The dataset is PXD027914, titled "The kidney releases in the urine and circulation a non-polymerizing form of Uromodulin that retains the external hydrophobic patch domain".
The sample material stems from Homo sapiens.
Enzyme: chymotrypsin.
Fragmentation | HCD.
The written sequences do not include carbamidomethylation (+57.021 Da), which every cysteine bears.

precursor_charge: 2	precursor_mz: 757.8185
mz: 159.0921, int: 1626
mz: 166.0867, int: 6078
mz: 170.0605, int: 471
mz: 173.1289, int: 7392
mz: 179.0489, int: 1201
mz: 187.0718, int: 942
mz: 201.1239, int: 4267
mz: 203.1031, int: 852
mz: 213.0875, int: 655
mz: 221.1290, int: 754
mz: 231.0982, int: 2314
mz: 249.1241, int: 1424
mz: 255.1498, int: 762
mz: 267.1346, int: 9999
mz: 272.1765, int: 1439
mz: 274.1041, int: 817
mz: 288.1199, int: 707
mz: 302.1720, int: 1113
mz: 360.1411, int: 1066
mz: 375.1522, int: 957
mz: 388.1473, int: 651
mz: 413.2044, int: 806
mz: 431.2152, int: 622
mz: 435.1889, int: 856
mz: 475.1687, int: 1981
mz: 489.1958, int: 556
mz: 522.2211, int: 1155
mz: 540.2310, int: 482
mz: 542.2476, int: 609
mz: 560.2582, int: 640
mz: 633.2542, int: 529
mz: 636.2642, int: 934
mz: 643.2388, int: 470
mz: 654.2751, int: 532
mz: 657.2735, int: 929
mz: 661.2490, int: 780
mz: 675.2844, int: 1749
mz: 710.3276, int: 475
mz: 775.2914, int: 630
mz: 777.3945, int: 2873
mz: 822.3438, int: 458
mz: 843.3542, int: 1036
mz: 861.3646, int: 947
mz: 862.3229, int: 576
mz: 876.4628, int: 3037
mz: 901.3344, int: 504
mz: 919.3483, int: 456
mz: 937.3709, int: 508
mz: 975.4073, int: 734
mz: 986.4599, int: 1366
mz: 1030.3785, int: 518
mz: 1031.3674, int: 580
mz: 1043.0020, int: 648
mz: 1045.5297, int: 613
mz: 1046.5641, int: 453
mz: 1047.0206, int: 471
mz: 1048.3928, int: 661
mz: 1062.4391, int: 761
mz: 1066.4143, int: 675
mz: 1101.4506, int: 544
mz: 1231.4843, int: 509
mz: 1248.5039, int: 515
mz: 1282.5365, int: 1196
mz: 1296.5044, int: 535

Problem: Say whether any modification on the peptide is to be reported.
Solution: None to report.

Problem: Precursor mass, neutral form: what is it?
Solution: Multiplying (m/z − 1.00728) by 2 gives a neutral mass of 1513.622 Da.

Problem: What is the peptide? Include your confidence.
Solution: TVTEEDWNSGETF (prob. 99%)

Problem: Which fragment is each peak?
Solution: 166.0867 [y(1)] | 267.1346 [y(2)] | 540.2310 [y(5)] | 654.2751 [y(6)] | 201.1239 [b(2)] | 302.1720 [b(3)] | 431.2152 [b(4)] | 560.2582 [b(5)] | 675.2844 [b(6)] | 861.3646 [b(7)] | 975.4073 [b(8)] | 1062.4391 [b(9)] | 1248.5039 [b(11)] | 249.1241 [y(2)-H2O] | 435.1889 [y(4)-H2O] | 522.2211 [y(5)-H2O] | 636.2642 [y(6)-H2O] | 822.3438 [y(7)-H2O] | 937.3709 [y(8)-H2O] | 1066.4143 [y(9)-H2O] | 1296.5044 [y(11)-H2O] | 413.2044 [b(4)-H2O] | 542.2476 [b(5)-H2O] | 657.2735 [b(6)-H2O] | 843.3542 [b(7)-H2O] | 1101.4506 [b(10)-H2O] | 1231.4843 [b(11)-NH3] | 173.1289 [a(2)] | 187.0718 [int. GE] | 203.1031 [int. TE-CO] | 213.0875 [int. TE-H2O] | 231.0982 [int. TE] | 274.1041 [int. SGE] | 288.1199 [int. GET] | 360.1411 [int. TEE] | 375.1522 [int. SGET] | 388.1473 [int. NSGE] | 475.1687 [int. TEED] | 159.0921 [W immonium]

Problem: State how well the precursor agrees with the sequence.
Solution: Theoretical m/z 757.8177; mass error +1.0 ppm.

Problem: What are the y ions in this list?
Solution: y1, y2, y5 and y6.

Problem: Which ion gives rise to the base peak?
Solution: m/z 267.1346, ion y(2), the last 2 residues (TF), charge 1+.

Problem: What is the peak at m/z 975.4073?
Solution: m/z 975.4073: b(8), the first 8 residues (TVTEEDWN), charge 1+.